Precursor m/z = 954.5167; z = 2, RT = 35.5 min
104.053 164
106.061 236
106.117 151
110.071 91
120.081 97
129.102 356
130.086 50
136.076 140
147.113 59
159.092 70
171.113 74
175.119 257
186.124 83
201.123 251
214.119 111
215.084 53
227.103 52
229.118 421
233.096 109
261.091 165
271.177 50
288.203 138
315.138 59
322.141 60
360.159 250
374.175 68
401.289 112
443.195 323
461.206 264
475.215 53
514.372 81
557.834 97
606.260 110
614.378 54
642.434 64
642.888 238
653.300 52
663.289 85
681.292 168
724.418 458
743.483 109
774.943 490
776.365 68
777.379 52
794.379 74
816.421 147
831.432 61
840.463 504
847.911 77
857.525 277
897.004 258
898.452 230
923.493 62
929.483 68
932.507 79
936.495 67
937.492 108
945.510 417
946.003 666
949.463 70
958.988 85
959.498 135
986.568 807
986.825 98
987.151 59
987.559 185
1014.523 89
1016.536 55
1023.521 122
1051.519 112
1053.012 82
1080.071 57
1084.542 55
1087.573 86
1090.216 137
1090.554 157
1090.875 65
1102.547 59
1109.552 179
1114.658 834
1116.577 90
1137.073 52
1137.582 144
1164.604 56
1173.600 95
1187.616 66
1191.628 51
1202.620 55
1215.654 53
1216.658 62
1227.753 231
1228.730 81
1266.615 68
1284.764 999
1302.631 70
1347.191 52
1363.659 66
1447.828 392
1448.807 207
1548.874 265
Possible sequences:
#1 DLMTYGLKENTQLILR 0.99
Formula: C84H142N22O26S
Calculated monoisotopic mass: 1907.0186 Da
Share of listed intensity explained: 66%
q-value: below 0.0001
Source protein: Sugar transferase (Amuc_2080, B2UPB8)
Precursor neutral mass: 1907.019 Da
Stretches of unproven order: none
Annotation: 104.053 -> immonium M, 136.076 -> immonium Y, 171.113 -> internal GL, 175.119 -> y1, 201.123 -> a2, 215.084 -> internal MT-H2O, 229.118 -> b2, 233.096 -> internal MT, 271.177 -> y2-NH3, 288.203 -> y2, 322.141 -> internal TYG, 360.159 -> b3, 401.289 -> y3, 443.195 -> b4-H2O, 461.206 -> b4, 514.372 -> y4, 557.834 -> y9++, 606.260 -> b5-H2O, 614.378 -> y10++, 642.434 -> y5, 642.888 -> y11++, 653.300 -> a6, 663.289 -> b6-H2O, 681.292 -> b6, 724.418 -> y12++, 743.483 -> y6, 774.943 -> y13++, 776.365 -> b7-H2O, 794.379 -> b7, 840.463 -> y14++, 857.525 -> y7, 897.004 -> y15++, 945.510 -> prec-H2O++, 946.003 -> prec-NH3++, 986.568 -> y8, 1023.521 -> a9, 1051.519 -> b9, 1114.658 -> y9, 1227.753 -> y10, 1266.615 -> b11, 1284.764 -> y11, 1447.828 -> y12, 1548.874 -> y13

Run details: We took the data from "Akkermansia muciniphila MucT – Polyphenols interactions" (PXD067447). Species sampled: Akkermansia muciniphila ATCC BAA-835. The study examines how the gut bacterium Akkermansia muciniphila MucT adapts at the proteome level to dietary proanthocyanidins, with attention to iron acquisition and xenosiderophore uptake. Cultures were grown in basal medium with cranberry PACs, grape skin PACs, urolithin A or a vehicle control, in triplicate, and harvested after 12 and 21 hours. Proteins were proteolysed with trypsin. Instrument = Orbitrap Exploris 480; fragmentation = HCD.